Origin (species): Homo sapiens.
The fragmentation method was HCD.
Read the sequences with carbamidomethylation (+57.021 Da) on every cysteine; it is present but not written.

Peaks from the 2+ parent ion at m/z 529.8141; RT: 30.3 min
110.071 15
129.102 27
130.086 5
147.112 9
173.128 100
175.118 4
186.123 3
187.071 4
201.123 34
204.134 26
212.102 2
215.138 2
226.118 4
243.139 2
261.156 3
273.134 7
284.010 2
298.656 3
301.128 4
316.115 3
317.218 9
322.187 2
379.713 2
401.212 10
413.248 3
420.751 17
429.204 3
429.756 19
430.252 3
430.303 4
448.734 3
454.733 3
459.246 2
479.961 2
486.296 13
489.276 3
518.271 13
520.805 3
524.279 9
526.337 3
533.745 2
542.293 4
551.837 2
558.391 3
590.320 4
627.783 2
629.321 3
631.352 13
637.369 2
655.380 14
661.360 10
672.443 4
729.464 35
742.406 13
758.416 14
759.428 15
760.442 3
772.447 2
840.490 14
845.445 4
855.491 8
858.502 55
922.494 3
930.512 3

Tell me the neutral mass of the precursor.
The neutral mass is 1057.614 Da, from (m/z − 1.00728) × 2.

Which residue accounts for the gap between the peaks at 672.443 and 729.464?
The separation is 57.021, consistent with glycine (G) at residue mass 57.021.

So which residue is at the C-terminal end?
K, that is, lysine.

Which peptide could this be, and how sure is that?
SLEGNKLIGK
Match confidence: very high

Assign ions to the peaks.
129.102 → y1-H2O
130.086 → y1-NH3
147.112 → y1
173.128 → a2
186.123 → y2-H2O
187.071 → int. EG
201.123 → b2
204.134 → y2
317.218 → y3
413.248 → int. GNKL
420.751 → y8-H2O 2+
429.756 → y8 2+
430.303 → y4
486.296 → y9 2+
520.805 → precursor-H2O 2+
558.391 → y5
629.321 → b6
672.443 → y6
729.464 → y7
742.406 → b7
840.490 → y8-H2O
855.491 → b8
858.502 → y8

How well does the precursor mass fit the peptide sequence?
The mass error is +0.5 ppm, as the calculated m/z is 529.8139.